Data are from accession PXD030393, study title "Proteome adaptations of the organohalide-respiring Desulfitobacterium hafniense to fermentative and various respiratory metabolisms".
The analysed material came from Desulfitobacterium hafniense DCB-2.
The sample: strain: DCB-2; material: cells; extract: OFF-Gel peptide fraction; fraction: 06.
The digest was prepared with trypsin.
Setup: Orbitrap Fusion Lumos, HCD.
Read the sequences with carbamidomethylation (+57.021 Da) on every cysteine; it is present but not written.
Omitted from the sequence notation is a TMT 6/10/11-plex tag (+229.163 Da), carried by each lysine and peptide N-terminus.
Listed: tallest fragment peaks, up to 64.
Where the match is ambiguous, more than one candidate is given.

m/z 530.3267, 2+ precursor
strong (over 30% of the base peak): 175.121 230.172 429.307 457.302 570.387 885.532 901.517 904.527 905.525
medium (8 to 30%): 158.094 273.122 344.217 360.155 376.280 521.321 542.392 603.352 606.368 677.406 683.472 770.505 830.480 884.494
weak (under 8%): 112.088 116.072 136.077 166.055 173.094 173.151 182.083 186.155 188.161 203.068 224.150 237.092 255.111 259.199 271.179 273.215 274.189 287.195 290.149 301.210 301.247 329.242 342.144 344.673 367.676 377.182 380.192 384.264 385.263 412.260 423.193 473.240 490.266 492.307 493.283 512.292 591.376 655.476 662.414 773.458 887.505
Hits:
  GGIILSDR (prob. 99%)
PTMs: only the fixed ones
Chemical formula: C43[13C]4H83N12[15N]O14
Cleavages seen: 7 of 7
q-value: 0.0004
Protein match: Thymidylate kinase (tmk, B8FZX7)
Residues: 92-99
Protein's organism: Desulfitobacterium hafniense
Neutral mass: 1058.639 Da
Order not shown by the fragments: none
Explained peaks: {"y1": 175.121, "y2": 290.149, "y3": 377.182, "y4": 490.266, "y5": 603.352, "y7": 773.458, "b1": 287.195, "b2": 344.217, "b3": 457.302, "b4": 570.387, "b5": 683.472, "b6": 770.505, "b7": 885.532, "y1-NH3": 158.094, "y2-NH3": 273.122, "y3-NH3": 360.155, "y4-NH3": 473.240, "a1": 259.199, "a3": 429.307, "a4": 542.392, "a5": 655.476, "precursor-H2O++": 521.321, "SD internal": 203.068, "immonium R-NH3": 112.088, "whole tag": 230.172}